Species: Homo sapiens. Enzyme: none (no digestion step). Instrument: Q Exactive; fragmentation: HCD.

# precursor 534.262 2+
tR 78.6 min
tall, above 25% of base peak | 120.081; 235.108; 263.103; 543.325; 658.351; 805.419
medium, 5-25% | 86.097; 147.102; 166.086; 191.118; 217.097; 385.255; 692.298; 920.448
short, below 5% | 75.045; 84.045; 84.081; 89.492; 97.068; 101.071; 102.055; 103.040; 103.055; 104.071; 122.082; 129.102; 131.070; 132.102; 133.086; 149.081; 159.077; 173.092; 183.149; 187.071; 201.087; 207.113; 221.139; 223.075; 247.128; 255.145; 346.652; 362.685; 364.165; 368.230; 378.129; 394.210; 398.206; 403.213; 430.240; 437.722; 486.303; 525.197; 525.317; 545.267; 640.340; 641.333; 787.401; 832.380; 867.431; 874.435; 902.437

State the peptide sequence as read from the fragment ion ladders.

The precursor's neutral mass is 1066.509 Da, given m/z 534.262 and charge 2+.

Beginning at water plus a proton (19.018), read the y ions from the C-terminus:
y1 132.102: +113.084 = L/I
y3 385.255: +253.153 = a gap that may be P + R (this step gives no order)
y4 486.303: +101.048 = T
y5 543.325: +57.022 = G
y6 658.351: +115.026 = D
y7 805.419: +147.068 = F
y8 920.448: +115.029 = D
Final y -> MH+: 147.07 = F

b ions read from the N-terminal end; the starting point is a proton (1.007):
b2 263.103: +262.096 = a gap that may be D + F, or M + M (this step gives no order)
b4 525.197: +262.094 = a gap that may be D + F, or M + M (this step gives no order)

Result: FDFDGT{253.153}L, incomplete where a mass is shown. L is written for L/I.

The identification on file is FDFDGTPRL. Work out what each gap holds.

Gap 253.153 -> PR (253.154)
Whole peptide: calculated 1066.508 Da, measured 1066.509.

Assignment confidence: 99%
Peaks accounted for:
imm. L/I	86.097
imm. F	120.081
y1	132.102
internal-GT	159.077
a2	235.108
b2	263.103
y3-NH3	368.230
internal-DFD	378.129
y3	385.255
y7-H2O++	394.210
y7++	403.213
y4	486.303
b4	525.197
y5-H2O	525.317
y5	543.325
y6-H2O	640.340
y6	658.351
y7-H2O	787.401
y7	805.419
y8-H2O	902.437
y8	920.448